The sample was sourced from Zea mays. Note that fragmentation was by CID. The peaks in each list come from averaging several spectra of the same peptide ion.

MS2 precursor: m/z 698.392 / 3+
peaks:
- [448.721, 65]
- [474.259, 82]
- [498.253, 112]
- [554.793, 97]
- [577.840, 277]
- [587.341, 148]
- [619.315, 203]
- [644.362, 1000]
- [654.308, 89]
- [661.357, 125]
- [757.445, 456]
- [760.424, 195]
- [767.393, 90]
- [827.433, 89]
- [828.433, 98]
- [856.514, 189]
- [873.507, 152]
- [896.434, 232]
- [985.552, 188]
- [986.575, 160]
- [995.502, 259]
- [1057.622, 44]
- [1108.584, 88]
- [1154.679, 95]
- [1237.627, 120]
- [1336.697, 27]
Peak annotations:
474.259 y4
587.341 y5 +I
644.362 y6 +G
757.445 y7 +L
856.514 y8 +V
985.552 y9 +E
654.308 b6
767.393 b7 +I
896.434 b8 +E
448.721 b8^2+
995.502 b9 +V
498.253 b9^2+
1108.584 b10 +I
554.793 b10^2+
1237.627 b11 +E
619.315 b11^2+
1336.697 b12 +V
Proposed sequence: TTSNHLIEVIEVLGIEAVR (99%)
Modified residues: none
Theoretical neutral mass: 2092.1528 Da
Explained intensity: 74%
Order not fixed by the main ion series: T1-L6, E16-R19